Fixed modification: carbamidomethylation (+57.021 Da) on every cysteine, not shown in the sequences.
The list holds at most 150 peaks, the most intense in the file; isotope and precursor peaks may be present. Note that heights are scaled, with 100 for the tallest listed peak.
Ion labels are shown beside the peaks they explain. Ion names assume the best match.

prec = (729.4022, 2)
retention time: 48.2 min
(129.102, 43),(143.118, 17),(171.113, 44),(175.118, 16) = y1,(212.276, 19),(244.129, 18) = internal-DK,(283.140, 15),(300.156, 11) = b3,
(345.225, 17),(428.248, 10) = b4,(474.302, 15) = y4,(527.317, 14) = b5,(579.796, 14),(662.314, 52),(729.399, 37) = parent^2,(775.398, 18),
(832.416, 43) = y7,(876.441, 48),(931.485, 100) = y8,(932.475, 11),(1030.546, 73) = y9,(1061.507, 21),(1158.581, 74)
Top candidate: LADKVVNEDLSVR (99%)
Elemental formula: C62H108N18O22
Theoretical neutral mass: 1456.7886 Da
Precursor error: +0.9 ppm
Cleavages seen: 6 of 12
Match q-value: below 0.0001
Neutral mass: 1456.790 Da
Residues the ladder does not order: L1-D3, N7-D9, L10-V12

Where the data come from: The sample under study is from Microbacterium sp. Recorded for this sample: strain: Viu2A. Protein cleavage by trypsin. The spectra were recorded on Q Exactive HF.